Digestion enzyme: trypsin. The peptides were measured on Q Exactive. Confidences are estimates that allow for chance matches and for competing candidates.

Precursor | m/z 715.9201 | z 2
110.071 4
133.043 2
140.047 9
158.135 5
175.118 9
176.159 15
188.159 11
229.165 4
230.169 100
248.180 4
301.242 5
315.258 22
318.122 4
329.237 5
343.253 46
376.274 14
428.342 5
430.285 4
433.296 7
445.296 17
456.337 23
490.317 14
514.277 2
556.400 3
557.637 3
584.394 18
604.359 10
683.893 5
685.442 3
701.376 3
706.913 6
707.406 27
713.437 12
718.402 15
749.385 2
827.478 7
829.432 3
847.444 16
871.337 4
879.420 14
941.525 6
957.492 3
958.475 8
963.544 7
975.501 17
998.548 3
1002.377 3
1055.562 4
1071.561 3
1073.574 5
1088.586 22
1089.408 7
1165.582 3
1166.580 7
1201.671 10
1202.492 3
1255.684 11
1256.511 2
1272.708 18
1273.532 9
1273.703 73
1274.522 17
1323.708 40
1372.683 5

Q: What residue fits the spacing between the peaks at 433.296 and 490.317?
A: The distance between the peaks is 57.021, which fits the residue mass of glycine (G), 57.021.

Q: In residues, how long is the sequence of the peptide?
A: The peptide is 9 residues long.

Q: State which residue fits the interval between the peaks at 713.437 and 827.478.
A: A gap of 114.041 fits asparagine (N), residue mass 114.043.

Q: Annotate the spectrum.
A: {"230.169": "cleaved tag", "315.258": "a1", "343.253": "b1", "376.274": "y1", "428.342": "a2", "433.296": "y2", "456.337": "b2", "490.317": "y3", "556.400": "a3", "584.394": "b3", "604.359": "y4", "685.442": "a4", "701.376": "y5-NH3", "706.913": "prec-H2O 2+", "707.406": "prec-NH3 2+", "713.437": "b4", "718.402": "y5", "827.478": "b5", "829.432": "y6-H2O", "847.444": "y6", "941.525": "b6", "957.492": "y7-H2O", "958.475": "y7-NH3", "975.501": "y7", "998.548": "b7", "1055.562": "b8", "1071.561": "y8-NH3", "1088.586": "y8"}

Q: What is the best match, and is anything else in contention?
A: (tmt)-LLQENNGGK(tmt)
Est. probability: 0.99

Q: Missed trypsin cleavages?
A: None were missed.

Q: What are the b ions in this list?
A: b1, b2, b3, b4, b5, b6, b7 and b8.